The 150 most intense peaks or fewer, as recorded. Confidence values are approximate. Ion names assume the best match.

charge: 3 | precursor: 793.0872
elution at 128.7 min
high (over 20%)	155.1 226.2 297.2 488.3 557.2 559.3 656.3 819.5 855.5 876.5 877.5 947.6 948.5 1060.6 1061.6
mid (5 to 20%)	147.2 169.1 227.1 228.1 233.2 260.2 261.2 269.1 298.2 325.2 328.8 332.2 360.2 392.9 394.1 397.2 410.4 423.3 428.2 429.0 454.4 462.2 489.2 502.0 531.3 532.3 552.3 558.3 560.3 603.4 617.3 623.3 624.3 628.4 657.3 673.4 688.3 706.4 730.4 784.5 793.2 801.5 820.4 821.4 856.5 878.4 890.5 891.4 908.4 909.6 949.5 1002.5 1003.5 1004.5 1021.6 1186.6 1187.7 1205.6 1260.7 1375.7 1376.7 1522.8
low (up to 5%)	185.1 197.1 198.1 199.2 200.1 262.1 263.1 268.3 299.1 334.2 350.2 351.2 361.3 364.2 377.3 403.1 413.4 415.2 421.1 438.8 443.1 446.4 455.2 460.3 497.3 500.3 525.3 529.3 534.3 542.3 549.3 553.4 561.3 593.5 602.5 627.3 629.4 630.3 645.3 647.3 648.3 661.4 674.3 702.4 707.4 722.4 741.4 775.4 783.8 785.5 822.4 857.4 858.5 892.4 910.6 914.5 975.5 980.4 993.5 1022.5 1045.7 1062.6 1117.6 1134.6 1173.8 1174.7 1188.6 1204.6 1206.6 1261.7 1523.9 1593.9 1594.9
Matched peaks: 147.2 -> y1+ +K, 260.2 -> y2+ +L, 423.3 -> y3+ +Y, 552.3 -> y4+ +E, 623.3 -> y5+ +A, 722.4 -> y6+ +V, 819.5 -> y7+ +P, 410.4 -> y7++, 876.5 -> y8+ +G, 947.6 -> y9+ +A, 1060.6 -> y10+ +L, 1173.8 -> y11+ +L, 1260.7 -> y12+ +S, 1375.7 -> y13+ +D, 688.3 -> y13++, 1522.8 -> y14+ +F, 1593.9 -> y15+ +A, 155.1 -> b2+ +[+26.0157]-AG, 226.2 -> b3+ +A, 297.2 -> b4+ +A, 394.1 -> b5+ +P, 557.2 -> b6+ +Y, 656.3 -> b7+ +V, 328.8 -> b7++, 784.5 -> b8+ +Q, 392.9 -> b8++, 855.5 -> b9+ +A, 428.2 -> b9++, 1002.5 -> b10+ +F, 502.0 -> b10++, 1117.6 -> b11+ +D, 559.3 -> b11++, 1204.6 -> b12+ +S, 534.3 -> y4-H2O+, 801.5 -> y7-H2O+, 1186.6 -> b12-H2O+, 269.1 -> a4+, 553.4 -> y4+ 13C, 558.3 -> b6+ 13C, 624.3 -> y5+ 13C, 657.3 -> b7+ 13C, 785.5 -> b8+ 13C, 820.4 -> y7+ 13C, 856.5 -> b9+ 13C, 877.5 -> y8+ 13C, 948.5 -> y9+ 13C, 1061.6 -> y10+ 13C, 1174.7 -> y11+ 13C, 1187.7 -> b12-H2O+ 13C, 1261.7 -> y12+ 13C, 1376.7 -> y13+ 13C, 1523.9 -> y14+ 13C, 1594.9 -> y15+ 13C
Candidate: [+26.0157]-AGAAPYVQAFDSLLAGPVAEYLK
Certainty: 85%
Mods: an acetaldehyde adduct on the N-terminus; Precursor mass error: +1.4 ppm; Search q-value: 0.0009; Protein match: Adenylyl cyclase-associated protein 1 (CAP1, Q01518); Protein positions: 38-60; Residues the ladder does not order: A1-G2

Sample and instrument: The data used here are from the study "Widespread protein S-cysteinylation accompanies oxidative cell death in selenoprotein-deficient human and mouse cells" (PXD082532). The study's record names Homo sapiens and Mus musculus. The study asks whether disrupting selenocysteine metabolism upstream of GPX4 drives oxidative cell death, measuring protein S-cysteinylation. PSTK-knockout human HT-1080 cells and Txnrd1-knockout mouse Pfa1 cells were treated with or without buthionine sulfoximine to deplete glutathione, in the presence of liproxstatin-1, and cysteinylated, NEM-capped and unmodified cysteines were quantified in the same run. Recorded for this sample: extract: in-gel tryptic digest. The proteins underwent trypsin digestion. Instrument: Orbitrap Fusion Lumos (fragmentation by HCD). Fragment masses are of low resolution, good to about 0.5 m/z.